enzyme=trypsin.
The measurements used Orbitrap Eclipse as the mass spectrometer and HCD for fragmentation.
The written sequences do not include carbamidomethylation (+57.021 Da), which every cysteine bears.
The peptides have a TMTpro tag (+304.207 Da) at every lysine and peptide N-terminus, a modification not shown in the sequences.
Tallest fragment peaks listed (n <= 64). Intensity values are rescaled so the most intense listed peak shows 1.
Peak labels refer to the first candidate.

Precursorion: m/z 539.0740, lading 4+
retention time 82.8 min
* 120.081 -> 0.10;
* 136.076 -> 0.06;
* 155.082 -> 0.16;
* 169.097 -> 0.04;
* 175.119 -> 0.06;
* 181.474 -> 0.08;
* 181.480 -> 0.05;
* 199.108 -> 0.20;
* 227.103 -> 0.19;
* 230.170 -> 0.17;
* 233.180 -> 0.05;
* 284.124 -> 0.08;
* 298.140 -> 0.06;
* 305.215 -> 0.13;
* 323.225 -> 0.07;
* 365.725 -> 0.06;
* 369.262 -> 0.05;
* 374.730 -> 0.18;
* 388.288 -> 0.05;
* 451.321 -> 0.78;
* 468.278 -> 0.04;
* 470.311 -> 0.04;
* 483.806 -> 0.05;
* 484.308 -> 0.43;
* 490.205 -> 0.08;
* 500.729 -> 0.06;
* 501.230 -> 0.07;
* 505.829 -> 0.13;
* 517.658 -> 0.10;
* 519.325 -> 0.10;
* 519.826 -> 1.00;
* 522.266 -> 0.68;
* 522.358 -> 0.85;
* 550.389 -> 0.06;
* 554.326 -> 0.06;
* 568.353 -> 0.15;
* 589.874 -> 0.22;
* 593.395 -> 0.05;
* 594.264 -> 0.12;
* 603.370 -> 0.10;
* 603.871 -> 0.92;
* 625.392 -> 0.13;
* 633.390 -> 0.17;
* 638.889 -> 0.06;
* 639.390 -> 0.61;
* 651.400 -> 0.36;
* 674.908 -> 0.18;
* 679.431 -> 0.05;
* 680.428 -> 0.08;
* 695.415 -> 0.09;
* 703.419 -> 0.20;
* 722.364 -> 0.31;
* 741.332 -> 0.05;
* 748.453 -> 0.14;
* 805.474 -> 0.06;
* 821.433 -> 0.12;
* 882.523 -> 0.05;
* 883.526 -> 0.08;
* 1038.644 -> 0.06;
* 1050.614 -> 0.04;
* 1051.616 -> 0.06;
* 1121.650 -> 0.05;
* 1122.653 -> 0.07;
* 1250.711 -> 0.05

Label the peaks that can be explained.
451.321,y1
522.358,y2
651.400,y3
748.453,y4
374.730,y4++
805.474,y5
369.262,b1++
484.308,b3++
1038.644,b4
519.826,b4++
568.353,b5++
603.871,b6++
639.390,b7++
674.908,b8++
703.419,b9++
633.390,y3-H2O
365.725,y4-H2O++
155.082,GP internal
169.097,AP internal
199.108,PE-CO internal
227.103,PE internal
284.124,GPE internal
298.140,EAP internal
305.215,intact tag

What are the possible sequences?
KTEAPAAAGPEAK
Certainty: near certain, 99%